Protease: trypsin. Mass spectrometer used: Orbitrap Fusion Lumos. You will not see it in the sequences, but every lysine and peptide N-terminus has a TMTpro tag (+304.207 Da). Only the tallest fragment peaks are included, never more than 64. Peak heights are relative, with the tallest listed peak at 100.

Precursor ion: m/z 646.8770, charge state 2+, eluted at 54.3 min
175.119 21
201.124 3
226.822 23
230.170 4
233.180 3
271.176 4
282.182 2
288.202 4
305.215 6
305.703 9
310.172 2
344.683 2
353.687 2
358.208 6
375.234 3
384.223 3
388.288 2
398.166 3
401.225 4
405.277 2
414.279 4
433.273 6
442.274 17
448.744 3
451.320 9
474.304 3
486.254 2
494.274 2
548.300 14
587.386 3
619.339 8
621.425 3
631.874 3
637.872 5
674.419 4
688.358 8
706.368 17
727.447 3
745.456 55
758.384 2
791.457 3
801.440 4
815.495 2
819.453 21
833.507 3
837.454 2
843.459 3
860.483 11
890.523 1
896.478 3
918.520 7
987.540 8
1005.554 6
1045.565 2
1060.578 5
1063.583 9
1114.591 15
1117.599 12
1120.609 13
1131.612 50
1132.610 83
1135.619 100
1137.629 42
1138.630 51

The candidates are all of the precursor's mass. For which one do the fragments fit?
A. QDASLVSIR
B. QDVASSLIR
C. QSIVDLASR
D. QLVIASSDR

A
Matched b and y fragment ions: 15 for A, 7 for B, 3 for C and 3 for D.

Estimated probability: 99%
Peak identities: 175.119 [y1], 288.202 [y2], 375.234 [y3], 474.304 [y4], 587.386 [y5], 674.419 [y6], 745.456 [y7], 860.483 [y8], 433.273 [b1], 548.300 [b2], 619.339 [b3], 706.368 [b4], 819.453 [b5], 918.520 [b6], 1005.554 [b7], 271.176 [y2-NH3], 358.208 [y3-NH3], 727.447 [y7-H2O], 843.459 [y8-NH3], 688.358 [b4-H2O], 801.440 [b5-H2O], 987.540 [b7-H2O], 405.277 [a1], 791.457 [a5], 890.523 [a6], 637.872 [precursor-H2O++], 305.215 [whole tag]